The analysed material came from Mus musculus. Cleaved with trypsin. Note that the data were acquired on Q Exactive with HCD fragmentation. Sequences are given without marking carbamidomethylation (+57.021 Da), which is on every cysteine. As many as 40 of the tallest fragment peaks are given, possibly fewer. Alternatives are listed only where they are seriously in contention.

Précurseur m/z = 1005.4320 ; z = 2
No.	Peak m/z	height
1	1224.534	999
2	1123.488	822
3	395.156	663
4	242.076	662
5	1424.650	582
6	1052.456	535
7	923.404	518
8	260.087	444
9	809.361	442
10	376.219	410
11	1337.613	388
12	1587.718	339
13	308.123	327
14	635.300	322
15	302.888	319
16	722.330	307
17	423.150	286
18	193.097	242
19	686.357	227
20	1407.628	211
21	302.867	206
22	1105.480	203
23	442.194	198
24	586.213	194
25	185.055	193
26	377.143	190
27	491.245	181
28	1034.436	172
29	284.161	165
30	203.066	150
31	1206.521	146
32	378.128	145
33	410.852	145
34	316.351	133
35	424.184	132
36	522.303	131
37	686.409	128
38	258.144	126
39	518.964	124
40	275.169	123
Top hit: DSGYYSLTAENSSGSDTQK
How sure: 0.99
Other candidates: none
Chemical formula: C82H124N22O37; Precursor mass error: -0.2 ppm; Backbone bonds with an ion: 15 of 18; Protein: Titin (Ttn, A2ASS6); Residues: 20754-20772; Protein's organism: Mus musculus; Stretches of unproven order: D1-S2, G14-S15, Q18-K19
Fragment ions: y12 1224.534 | y11 1123.488 | a4 395.156 | b3-H2O 242.076 | y14 1424.650 | y10 1052.456 | y9 923.404 | b3 260.087 | y8 809.361 | y3 376.219 | y13 1337.613 | y15 1587.718 | int. SGY 308.123 | y6 635.300 | y7 722.330 | b4 423.150 | y14-NH3 1407.628 | y11-H2O 1105.480 | b5 586.213 | b2-H2O 185.055 | y4 491.245 | y10-H2O 1034.436 | b2 203.066 | y12-H2O 1206.521 | y2-NH3 258.144 | y2 275.169